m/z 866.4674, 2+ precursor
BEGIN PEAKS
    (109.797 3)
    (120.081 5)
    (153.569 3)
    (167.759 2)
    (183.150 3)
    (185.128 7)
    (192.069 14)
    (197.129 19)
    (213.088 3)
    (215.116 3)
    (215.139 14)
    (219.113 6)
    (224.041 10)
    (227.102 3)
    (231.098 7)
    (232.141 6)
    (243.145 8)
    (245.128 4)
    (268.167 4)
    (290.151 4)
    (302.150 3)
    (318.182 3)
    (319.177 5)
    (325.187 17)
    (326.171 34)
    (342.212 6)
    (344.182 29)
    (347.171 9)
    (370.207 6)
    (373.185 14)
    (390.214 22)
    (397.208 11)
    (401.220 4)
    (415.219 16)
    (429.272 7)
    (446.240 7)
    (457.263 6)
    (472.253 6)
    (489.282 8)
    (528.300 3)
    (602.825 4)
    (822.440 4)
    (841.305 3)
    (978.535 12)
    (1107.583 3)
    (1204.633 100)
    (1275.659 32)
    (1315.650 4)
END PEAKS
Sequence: LTEIAPEGVSVQYIGR [high]
Elemental formula: C77H126N20O25
Precursor mass error: -0.0 ppm
Matched intensity: 62%
Bonds covered: 8 of 15
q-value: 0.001
Protein match: 2-oxoglutarate dehydrogenase E1 component (odhA, P23129)
Protein's organism: Bacillus subtilis
Specificity: one end was not made by the enzyme
Order not fixed by the main ion series: L1-T2, G8-V9, S10-I14, G15-R16
Fragment annotation: IA internal (185.128), b2-H2O (197.129), TE-H2O internal (213.088), y2-NH3 (215.116), b2 (215.139), PE internal (227.102), TE internal (231.098), y2 (232.141), b3-H2O (326.171), b3 (344.182), TEIA internal (415.219), a4 (429.272), b4 (457.263), b5 (528.300), y11++ (602.825), y7 (822.440), y9 (978.535), y10 (1107.583), y11 (1204.633), y12 (1275.659)

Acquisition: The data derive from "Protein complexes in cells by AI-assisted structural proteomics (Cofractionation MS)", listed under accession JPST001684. Derived from Bacillus subtilis subsp. subtilis str. 168. Experimental condition: strain: 168. Protein cleavage by trypsin. Analysis was carried out on Q Exactive.